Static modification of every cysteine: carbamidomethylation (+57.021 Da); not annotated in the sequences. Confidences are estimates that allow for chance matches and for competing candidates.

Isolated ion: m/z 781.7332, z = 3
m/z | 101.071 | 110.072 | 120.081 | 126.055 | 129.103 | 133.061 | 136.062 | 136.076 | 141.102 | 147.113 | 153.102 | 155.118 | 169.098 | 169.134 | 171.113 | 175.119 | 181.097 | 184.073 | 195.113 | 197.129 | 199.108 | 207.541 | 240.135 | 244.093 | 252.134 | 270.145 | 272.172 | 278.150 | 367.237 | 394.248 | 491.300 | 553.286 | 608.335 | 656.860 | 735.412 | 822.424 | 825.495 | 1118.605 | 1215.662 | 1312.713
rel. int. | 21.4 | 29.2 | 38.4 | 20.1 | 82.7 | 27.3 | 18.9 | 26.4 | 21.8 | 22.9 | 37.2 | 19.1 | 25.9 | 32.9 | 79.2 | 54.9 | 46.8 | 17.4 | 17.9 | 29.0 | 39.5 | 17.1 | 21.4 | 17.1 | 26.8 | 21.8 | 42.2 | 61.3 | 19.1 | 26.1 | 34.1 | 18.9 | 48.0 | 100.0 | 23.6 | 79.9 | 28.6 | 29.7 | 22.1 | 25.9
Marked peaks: no ion series assigned
Best hit: unidentified
Precursor neutral mass: 2342.178 Da

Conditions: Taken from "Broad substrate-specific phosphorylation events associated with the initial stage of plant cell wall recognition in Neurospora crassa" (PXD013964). Source species: Neurospora crassa. The sample: strain: FGSC 2489; genotype: wild type; medium: Vogel's salts, pre-grown on 2% sucrose; treatment: cellobiose; dose: 0.5%; time: 2 minute; extract: IMAC phosphopeptide enrichment. Data were collected on Q Exactive.